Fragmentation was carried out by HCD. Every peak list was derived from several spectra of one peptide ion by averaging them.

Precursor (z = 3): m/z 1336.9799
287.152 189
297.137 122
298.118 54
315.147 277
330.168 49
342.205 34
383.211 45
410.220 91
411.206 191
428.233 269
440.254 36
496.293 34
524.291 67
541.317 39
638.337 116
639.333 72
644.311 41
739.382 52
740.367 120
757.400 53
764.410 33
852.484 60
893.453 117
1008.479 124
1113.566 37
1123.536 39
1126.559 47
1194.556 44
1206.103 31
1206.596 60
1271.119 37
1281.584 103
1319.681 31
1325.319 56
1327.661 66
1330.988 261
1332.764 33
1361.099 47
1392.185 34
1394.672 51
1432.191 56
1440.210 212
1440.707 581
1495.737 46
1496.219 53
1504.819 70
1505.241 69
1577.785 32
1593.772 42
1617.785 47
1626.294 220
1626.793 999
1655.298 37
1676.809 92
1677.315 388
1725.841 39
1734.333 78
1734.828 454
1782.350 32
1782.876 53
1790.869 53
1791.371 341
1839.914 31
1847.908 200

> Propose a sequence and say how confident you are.
QWIIDTPFQPELEN[+0.9840]AIREAYAQLSADDENASFAVR [confident, 99%]

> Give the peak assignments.
a(2) = 287.15 | b(2)-H2O = 297.14 | b(2)-NH3 = 298.12 | b(2) = 315.15 | internal-IDT = 330.17 | internal-IID = 342.21 | b(3)-H2O = 410.22 | b(3)-NH3 = 411.21 | b(3) = 428.23 | b(4)-NH3 = 524.29 | b(4) = 541.32 | b(5)-H2O = 638.34 | b(5)-NH3 = 639.33 | b(6)-H2O = 739.38 | b(6)-NH3 = 740.37 | b(6) = 757.40 | y(7) = 764.41 | y(8) = 893.45 | y(9) = 1008.48 | y(20)++ = 1113.57 | y(10) = 1123.54 | y(11) = 1194.56 | y(22)++ = 1206.60 | y(23)++ = 1271.12 | y(12) = 1281.58 | y(24)++ = 1327.66 | parent-H2O+++ = 1330.99 | y(25)++ = 1392.19 | y(13) = 1394.67 | y(26)-NH3++ = 1432.19 | y(26)++ = 1440.71 | y(27)-H2O++ = 1495.74 | y(27)-NH3++ = 1496.22 | y(15) = 1593.77 | y(29)-H2O++ = 1617.79 | y(29)++ = 1626.79 | y(30)++ = 1677.32 | y(31)-H2O++ = 1725.84 | y(31)++ = 1734.83 | y(32)-H2O++ = 1782.35 | y(32)-NH3++ = 1782.88 | y(32)++ = 1791.37 | y(33)++ = 1847.91